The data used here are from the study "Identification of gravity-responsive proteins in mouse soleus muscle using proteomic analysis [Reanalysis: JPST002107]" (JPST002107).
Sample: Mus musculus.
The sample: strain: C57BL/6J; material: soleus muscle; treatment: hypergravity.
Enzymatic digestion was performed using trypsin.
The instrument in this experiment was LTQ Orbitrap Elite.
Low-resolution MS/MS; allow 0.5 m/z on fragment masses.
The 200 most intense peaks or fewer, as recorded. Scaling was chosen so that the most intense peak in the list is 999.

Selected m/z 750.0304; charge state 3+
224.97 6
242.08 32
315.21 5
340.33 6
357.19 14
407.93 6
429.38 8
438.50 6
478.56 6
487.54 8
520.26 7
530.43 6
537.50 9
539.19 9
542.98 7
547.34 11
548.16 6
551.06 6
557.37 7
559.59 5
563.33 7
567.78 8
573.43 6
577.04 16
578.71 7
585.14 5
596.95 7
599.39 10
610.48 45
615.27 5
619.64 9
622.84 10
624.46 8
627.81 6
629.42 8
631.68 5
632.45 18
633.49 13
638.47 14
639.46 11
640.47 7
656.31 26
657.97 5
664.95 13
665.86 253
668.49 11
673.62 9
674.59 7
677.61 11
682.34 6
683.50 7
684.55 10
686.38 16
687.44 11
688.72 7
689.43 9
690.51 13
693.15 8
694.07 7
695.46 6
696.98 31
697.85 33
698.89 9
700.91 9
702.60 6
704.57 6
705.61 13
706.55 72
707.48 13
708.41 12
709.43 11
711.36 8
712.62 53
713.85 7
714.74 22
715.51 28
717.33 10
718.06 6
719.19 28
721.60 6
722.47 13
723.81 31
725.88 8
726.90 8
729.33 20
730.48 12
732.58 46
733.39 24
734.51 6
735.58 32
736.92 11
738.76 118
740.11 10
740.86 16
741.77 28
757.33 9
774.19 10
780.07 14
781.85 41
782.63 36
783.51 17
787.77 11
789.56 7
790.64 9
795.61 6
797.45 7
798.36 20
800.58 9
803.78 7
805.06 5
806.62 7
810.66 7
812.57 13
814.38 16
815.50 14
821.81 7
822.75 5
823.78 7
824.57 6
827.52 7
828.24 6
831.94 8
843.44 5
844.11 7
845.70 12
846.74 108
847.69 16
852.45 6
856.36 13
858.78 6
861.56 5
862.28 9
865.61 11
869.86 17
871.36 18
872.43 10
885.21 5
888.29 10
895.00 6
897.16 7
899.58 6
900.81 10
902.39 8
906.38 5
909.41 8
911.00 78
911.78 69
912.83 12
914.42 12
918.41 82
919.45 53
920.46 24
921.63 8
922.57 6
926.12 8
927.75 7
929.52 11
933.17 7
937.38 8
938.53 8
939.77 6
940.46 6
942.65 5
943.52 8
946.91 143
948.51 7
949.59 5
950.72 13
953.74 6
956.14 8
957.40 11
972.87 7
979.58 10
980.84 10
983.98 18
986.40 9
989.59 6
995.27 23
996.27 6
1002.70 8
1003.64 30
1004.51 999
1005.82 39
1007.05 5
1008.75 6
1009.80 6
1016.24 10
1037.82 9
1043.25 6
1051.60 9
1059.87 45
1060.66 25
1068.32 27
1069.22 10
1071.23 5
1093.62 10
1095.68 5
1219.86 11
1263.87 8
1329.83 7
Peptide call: LQDAEEAVEAVNAK(cam)C(cam)SSLEK [uncertain] / LQDAEEAVEAVNAKC(cam)SSLE(cam)K [outside chance]
The fragments leave the site open.
Precursor neutral mass: 2247.069 Da
Labelled peaks (first sequence): 242.08 = b(2) | 696.98 = y(12)²⁺ | 712.62 = y(19)³⁺ | 781.85 = y(14)²⁺ | 846.74 = y(15)²⁺ | 911.00 = y(16)²⁺ | 946.91 = y(17)²⁺ | 1068.32 = y(19)²⁺